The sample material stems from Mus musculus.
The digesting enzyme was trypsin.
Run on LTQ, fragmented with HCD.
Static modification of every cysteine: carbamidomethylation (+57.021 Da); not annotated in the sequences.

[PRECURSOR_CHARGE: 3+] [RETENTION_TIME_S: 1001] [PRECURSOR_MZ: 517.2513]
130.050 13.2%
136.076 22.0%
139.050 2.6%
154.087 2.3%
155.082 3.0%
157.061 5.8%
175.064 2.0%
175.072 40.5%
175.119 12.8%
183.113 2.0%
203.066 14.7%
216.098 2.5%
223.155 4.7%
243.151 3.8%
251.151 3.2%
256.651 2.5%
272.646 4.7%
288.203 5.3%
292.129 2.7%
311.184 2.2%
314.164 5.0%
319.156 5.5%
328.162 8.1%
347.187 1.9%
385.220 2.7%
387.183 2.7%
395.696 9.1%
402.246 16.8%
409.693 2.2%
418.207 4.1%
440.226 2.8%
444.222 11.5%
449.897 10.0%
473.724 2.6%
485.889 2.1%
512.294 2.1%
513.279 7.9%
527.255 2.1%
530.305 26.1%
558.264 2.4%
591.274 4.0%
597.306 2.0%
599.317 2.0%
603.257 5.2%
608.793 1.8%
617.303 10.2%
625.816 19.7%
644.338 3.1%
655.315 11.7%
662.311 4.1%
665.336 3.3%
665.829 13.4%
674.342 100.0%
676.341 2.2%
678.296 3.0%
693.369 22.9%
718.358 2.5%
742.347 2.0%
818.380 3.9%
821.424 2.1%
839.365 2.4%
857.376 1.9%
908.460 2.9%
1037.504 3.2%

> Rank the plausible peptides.
DSPGRESQYQNLR
How sure: 0.99
Lower-ranked matches: none

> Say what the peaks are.
- 136.08: imm. Y
- 155.08: int PG
- 175.07: a2
- 175.12: y1
- 203.07: b2
- 216.10: int SQ
- 288.20: y2
- 292.13: int QY
- 311.18: int PGR
- 347.19: y5++
- 385.22: y3-NH3
- 402.25: y3
- 440.23: int PGRE
- 449.90: y11+++
- 512.29: y4-H2O
- 513.28: y4-NH3
- 527.26: int PGRES
- 530.31: y4
- 597.31: y9++
- 617.30: y10-NH3++
- 625.82: y10++
- 655.32: int PGRESQ
- 665.34: y11-H2O++
- 665.83: y11-NH3++
- 674.34: y11++
- 676.34: y5-NH3
- 693.37: y5
- 821.42: y6
- 839.37: b8-H2O
- 857.38: b8
- 908.46: y7
- 1037.50: y8